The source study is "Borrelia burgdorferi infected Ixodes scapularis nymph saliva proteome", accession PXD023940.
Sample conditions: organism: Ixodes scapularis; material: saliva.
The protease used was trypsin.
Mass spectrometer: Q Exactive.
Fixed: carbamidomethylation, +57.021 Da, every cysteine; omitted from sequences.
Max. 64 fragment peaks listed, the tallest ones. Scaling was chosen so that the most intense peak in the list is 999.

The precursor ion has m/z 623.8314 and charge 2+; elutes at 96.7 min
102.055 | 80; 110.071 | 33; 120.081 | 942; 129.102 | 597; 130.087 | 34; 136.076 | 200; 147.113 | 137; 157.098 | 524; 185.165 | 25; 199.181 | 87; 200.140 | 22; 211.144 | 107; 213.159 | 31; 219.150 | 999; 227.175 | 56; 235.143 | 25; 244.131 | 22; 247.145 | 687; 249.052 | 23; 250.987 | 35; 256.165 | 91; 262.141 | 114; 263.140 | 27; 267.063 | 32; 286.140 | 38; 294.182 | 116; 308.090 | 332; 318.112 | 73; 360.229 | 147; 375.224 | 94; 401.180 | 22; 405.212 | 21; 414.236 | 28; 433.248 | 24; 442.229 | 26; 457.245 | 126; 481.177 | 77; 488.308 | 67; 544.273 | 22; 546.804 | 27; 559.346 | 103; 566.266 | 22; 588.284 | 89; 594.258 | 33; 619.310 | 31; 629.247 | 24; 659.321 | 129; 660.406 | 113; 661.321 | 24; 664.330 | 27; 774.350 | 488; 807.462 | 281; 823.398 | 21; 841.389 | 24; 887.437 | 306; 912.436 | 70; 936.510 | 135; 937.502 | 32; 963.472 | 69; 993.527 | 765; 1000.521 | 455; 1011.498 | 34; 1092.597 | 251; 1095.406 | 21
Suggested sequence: FVLLN(deam)AMYFK, probability 99%
Elemental formula: C62H91N11O14S
Precursor mass error: +1.2 ppm
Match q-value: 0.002
Order not fixed by the main ion series: F1-V2
Labelled peaks:
102.055 | 80 unknown; 110.071 | 33 unknown; 120.081 | 942 imm(F); 129.102 | 597 y1-H2O; 130.087 | 34 y1-NH3; 136.076 | 200 imm(Y); 147.113 | 137 y1; 157.098 | 524 unknown; 185.165 | 25 internal-VL-CO; 199.181 | 87 internal-LL-CO; 200.140 | 22 unknown; 211.144 | 107 unknown; 213.159 | 31 internal-VL; 219.150 | 999 a2; 227.175 | 56 internal-LL; 235.143 | 25 unknown; 244.131 | 22 unknown; 247.145 | 687 b2; 249.052 | 23 unknown; 250.987 | 35 unknown; 256.165 | 91 unknown; 262.141 | 114 unknown; 263.140 | 27 unknown; 267.063 | 32 unknown; 286.140 | 38 unknown; 294.182 | 116 y2; 308.090 | 332 unknown; 318.112 | 73 internal-N(deam)AM; 360.229 | 147 b3; 375.224 | 94 unknown; 401.180 | 22 unknown; 405.212 | 21 unknown; 414.236 | 28 unknown; 433.248 | 24 unknown; 442.229 | 26 unknown; 457.245 | 126 y3; 481.177 | 77 internal-N(deam)AMY; 488.308 | 67 unknown; 544.273 | 22 unknown; 546.804 | 27 unknown; 559.346 | 103 unknown; 566.266 | 22 unknown; 588.284 | 89 y4; 594.258 | 33 unknown; 619.310 | 31 unknown; 629.247 | 24 unknown; 659.321 | 129 y5; 660.406 | 113 unknown; 661.321 | 24 unknown; 664.330 | 27 unknown; 774.350 | 488 y6; 807.462 | 281 unknown; 823.398 | 21 unknown; 841.389 | 24 unknown; 887.437 | 306 y7; 912.436 | 70 unknown; 936.510 | 135 unknown; 937.502 | 32 unknown; 963.472 | 69 unknown; 993.527 | 765 unknown; 1000.521 | 455 y8; 1011.498 | 34 unknown; 1092.597 | 251 unknown; 1095.406 | 21 unknown